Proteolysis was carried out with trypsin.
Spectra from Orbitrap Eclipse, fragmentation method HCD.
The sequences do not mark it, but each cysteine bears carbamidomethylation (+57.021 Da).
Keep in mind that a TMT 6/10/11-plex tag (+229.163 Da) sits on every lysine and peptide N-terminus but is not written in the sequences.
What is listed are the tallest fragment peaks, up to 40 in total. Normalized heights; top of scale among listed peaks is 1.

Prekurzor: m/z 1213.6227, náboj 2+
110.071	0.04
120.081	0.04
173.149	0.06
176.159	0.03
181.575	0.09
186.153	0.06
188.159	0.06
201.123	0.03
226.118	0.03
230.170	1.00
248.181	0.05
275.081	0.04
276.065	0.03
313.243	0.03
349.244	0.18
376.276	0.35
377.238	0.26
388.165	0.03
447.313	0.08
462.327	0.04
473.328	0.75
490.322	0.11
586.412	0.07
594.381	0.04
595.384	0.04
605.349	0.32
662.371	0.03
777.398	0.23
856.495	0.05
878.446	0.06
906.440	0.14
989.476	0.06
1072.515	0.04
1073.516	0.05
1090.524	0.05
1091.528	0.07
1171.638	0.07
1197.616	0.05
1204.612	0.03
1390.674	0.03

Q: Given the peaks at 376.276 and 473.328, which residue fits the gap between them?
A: Delta = 97.052; match: proline (P) (residue mass 97.053).

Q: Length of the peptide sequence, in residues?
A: 17 amino acid residues.

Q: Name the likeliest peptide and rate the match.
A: FLDGDEM(ox)TLADCNLLPK 99%

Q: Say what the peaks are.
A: 120.081 -> imm. F; 230.170 -> whole tag; 275.081 -> int. CN; 276.065 -> int. DC; 349.244 -> a1; 376.276 -> y1; 377.238 -> b1; 388.165 -> int. CNL; 462.327 -> a2; 473.328 -> y2; 490.322 -> b2; 586.412 -> y3; 605.349 -> b3; 662.371 -> b4; 777.398 -> b5; 878.446 -> a6; 906.440 -> b6; 989.476 -> b7-CH4SO; 1090.524 -> b8-CH4SO; 1204.612 -> precursor-H2O++

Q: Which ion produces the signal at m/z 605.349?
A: The ion b3 gives the peak at m/z 605.349; it corresponds to the first 3 residues (FLD), charge 1+.

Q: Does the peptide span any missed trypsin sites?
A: No.